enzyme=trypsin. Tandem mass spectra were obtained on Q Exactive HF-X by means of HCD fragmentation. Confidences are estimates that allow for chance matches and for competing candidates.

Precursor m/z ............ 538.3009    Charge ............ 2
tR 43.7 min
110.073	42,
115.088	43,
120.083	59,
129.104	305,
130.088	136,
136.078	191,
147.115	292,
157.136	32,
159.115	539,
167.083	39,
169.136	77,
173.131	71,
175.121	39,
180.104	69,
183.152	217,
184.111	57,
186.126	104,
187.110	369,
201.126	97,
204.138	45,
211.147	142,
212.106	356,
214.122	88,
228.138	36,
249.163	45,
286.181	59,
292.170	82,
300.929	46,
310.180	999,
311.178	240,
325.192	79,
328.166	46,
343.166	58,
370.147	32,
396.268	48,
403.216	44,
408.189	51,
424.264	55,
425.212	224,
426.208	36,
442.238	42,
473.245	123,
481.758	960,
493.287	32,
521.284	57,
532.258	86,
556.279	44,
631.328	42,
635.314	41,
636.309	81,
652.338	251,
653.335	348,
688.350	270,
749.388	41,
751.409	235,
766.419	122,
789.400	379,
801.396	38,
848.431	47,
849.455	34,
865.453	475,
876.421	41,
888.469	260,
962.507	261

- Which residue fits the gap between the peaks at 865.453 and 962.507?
  Here the gap is 97.054, a match for proline (P) with its residue mass of 97.053.

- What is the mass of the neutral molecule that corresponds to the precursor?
  Result 1074.587 Da; calc: (m/z − 1.00728) × 2.

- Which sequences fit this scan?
  LPNVNIDYK (firm, 99%)

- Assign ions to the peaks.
  y1 = 147.115, y2 = 310.180, y3 = 425.212, y5 = 652.338, y6 = 751.409, y7 = 865.453, y8 = 962.507, y8++ = 481.758, b2 = 211.147, b3 = 325.192, b4 = 424.264, b7 = 766.419, y1-H2O = 129.104, y1-NH3 = 130.088, y2-H2O = 292.170, y5-NH3 = 635.314, y7-NH3 = 848.431, y8-NH3++ = 473.245, b5-NH3 = 521.284, b7-NH3 = 749.388, a2 = 183.152, a4 = 396.268, int(PN-CO) = 184.111, int(NV-CO) = 186.126, int(PN) = 212.106, int(NV) = 214.122, int(NI) = 228.138, int(PNV) = 311.178, int(NVN) = 328.166, int(NID) = 343.166, int(VNID) = 442.238, int(PNVNID) = 653.335, Y immonium = 136.078

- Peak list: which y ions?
  y1, y2, y3, y5, y6, y7 and y8.

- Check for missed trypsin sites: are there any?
  The peptide contains none.

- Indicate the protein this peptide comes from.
  Catabolite control protein A (ccpA, A0A1D2KYW2, Brochothrix thermosphacta), residues 154 to 162.

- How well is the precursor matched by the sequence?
  Computed m/z 538.2928, giving +15.1 ppm error.